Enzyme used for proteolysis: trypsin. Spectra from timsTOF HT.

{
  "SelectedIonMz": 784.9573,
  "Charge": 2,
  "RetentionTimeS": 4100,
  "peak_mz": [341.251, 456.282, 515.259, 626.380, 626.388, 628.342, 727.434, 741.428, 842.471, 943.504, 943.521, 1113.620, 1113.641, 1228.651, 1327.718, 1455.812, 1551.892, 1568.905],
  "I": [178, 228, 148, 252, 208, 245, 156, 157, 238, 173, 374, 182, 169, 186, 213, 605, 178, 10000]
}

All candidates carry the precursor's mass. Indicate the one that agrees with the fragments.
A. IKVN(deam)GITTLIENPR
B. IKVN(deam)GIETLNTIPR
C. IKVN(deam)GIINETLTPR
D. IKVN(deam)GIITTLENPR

(A)

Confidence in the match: very high
Assignments:
b3: 341.251
b4: 456.282
y4: 515.259
b6: 626.388
y5: 628.342
b7: 727.434
y6: 741.428
y7: 842.471
y8: 943.521
y10: 1113.620
y11: 1228.651
y12: 1327.718
y13: 1455.812
p: 1568.905